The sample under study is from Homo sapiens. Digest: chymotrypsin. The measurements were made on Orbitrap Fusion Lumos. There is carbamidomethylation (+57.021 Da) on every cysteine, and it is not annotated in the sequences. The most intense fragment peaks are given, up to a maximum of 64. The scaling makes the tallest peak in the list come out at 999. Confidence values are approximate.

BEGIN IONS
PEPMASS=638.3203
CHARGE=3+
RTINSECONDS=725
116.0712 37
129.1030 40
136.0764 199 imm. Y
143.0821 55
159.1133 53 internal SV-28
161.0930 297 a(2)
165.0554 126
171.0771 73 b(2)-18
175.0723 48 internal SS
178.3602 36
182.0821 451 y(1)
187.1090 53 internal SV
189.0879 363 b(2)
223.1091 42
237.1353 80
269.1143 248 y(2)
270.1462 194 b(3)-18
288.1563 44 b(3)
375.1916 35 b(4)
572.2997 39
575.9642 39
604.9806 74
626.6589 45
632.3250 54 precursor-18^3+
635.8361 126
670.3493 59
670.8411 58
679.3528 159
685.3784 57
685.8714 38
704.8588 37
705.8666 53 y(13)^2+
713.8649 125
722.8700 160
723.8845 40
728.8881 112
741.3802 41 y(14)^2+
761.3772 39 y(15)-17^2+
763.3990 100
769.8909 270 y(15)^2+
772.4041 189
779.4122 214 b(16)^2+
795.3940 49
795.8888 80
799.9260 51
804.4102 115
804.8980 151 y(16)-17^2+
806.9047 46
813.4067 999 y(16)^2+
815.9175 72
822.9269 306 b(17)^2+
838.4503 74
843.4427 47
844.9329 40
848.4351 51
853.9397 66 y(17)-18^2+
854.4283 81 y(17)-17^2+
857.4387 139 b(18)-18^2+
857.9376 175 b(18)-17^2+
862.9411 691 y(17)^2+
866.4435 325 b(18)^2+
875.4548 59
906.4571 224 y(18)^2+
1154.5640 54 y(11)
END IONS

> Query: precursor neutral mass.
From (m/z − 1.00728) × 3 we get 1911.939 Da.

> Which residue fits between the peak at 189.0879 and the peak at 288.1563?
The gap equals 99.0684 and corresponds to valine (V), which has a residue mass of 99.0684.

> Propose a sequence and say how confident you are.
TSVSGAQKGRKQGGSQSSY [99%]

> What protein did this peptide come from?
Semenogelin-1 (SEMG1, P04279), residues 176 to 194.

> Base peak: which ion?
mz=813.4067; ion=y(16)^2+; description=the last 16 residues (SGAQKGRKQGGSQSSY), charge 2+